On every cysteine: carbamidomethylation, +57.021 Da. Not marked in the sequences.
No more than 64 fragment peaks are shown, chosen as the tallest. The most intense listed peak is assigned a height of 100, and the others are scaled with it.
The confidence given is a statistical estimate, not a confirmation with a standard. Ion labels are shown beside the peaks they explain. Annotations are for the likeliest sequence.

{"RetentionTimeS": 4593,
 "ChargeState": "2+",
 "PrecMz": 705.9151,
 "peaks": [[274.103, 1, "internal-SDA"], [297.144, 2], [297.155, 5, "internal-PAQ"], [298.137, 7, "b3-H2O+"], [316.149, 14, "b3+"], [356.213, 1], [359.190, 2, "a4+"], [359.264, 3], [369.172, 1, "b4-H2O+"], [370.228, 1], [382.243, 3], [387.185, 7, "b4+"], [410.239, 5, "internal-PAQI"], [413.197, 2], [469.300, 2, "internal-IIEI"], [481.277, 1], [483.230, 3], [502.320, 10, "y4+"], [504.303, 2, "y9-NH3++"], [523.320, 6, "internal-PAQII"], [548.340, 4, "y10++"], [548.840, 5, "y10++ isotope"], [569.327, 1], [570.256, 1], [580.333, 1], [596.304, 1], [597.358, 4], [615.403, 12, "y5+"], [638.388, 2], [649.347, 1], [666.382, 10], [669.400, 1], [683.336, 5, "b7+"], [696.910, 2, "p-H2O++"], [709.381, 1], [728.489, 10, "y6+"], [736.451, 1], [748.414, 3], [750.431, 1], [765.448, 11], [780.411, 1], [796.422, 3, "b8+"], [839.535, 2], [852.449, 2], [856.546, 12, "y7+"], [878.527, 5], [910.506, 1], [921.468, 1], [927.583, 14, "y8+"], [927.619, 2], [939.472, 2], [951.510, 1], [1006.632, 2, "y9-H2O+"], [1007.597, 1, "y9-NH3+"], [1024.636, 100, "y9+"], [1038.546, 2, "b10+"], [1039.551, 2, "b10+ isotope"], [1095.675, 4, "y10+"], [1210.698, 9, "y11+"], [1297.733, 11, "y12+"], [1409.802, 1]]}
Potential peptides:
1. ISDAPAQIIEILK (prob. 99%)
Modified residues: none
Monoisotopic mass: 1409.8130 Da
Share of listed intensity explained: 77%
Bond coverage: 10 of 12
Neutral mass: 1409.816 Da
Order not shown by the fragments: I11-K13

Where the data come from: Protease: trypsin. Acquisition instrument: timsTOF Pro.